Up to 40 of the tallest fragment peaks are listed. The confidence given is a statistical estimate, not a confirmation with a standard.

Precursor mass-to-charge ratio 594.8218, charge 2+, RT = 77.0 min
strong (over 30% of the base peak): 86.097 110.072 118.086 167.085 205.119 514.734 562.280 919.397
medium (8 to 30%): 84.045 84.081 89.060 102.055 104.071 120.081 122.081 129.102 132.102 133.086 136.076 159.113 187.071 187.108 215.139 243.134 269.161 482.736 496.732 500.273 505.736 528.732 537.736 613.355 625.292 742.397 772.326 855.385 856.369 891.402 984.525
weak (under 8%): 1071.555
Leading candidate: KELELELESV
Reliability: high, 99%
Other contenders: none
Modified residues: none
Molecular formula: C52H89N11O20
Calculated monoisotopic mass: 1187.6285 Da
Share of listed intensity explained: 36%
Cleavages seen: 5 of 9
Organism: Homo sapiens
Annotation: 84.05 -> imm(E-H2O), 84.08 -> imm(K-NH3), 86.10 -> imm(L/I), 102.06 -> imm(E), 118.09 -> y1, 187.11 -> y2-H2O, 205.12 -> y2, 500.27 -> b4, 613.36 -> b5, 742.40 -> b6, 984.53 -> b8, 1071.56 -> b9

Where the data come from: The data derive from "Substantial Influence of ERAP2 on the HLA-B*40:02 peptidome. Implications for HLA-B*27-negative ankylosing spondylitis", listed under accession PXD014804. Species sampled: Homo sapiens. HLA class I peptides immunopurified from 1x10^9 cells with W6/32 antibody, eluted with 1% TFA, 5 kDa filtered; Reprosil C18-Aqua capillary column, 180 min 7-40% acetonitrile gradient, Q Exactive Plus data-dependent MS/MS. Recorded for this sample: strain: HMy2.C1R transfected with HLA-B*40:02; material: B lymphoblastoid cells; extract: HLA class I-bound peptides (W6/32 immunoaffinity, acid elution). The analysis was done without digesting the sample with a protease. Fragmentation mode: HCD.